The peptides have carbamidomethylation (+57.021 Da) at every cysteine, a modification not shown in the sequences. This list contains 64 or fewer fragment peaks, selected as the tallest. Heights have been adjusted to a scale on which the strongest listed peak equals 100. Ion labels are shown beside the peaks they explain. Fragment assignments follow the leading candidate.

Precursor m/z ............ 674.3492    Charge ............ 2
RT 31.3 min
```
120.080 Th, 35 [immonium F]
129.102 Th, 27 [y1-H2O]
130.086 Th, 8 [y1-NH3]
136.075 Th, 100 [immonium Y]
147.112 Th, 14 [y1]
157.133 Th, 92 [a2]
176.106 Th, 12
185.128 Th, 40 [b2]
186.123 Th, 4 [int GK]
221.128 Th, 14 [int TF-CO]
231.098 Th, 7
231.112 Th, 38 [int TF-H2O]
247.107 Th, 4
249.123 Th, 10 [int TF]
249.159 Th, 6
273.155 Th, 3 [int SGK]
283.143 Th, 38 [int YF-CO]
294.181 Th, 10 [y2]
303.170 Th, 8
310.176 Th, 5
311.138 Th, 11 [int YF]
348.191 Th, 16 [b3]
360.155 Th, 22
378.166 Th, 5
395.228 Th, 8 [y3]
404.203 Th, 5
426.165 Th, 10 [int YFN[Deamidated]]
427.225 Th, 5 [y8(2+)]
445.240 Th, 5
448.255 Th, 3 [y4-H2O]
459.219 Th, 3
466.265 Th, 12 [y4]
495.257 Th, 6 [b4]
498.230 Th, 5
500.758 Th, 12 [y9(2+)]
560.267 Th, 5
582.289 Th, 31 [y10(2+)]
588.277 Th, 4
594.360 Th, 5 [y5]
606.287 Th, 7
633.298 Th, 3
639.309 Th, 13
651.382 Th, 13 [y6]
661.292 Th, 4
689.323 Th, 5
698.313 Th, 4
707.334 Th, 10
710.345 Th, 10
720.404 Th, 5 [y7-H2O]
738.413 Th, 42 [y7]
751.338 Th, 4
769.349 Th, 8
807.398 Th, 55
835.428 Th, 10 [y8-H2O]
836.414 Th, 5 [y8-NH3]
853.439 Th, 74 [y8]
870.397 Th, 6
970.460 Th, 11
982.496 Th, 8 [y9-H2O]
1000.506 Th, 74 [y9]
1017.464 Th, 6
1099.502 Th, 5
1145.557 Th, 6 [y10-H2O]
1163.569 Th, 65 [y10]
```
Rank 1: AIYFN[Deamidated]SGKATFK
Posterior probability: 0.99
PTMs: deamidation on N5 | Chemical formula: C64H94N14O18 | Bonds covered: 10 of 11 | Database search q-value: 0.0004 | From protein: OmpA/MotB domain protein (Fjoh_0697, A5FM39) | Location: 372-383 | Stretches of unproven order: A1-I2

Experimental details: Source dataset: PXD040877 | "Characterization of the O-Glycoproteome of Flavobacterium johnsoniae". The sample was taken from Flavobacterium johnsoniae UW101. Sample conditions: strain: UW101; extract: SDS-PAGE gel bands, trypsin digest. Proteins were digested with trypsin. Tandem mass spectra were obtained on Orbitrap Fusion Lumos.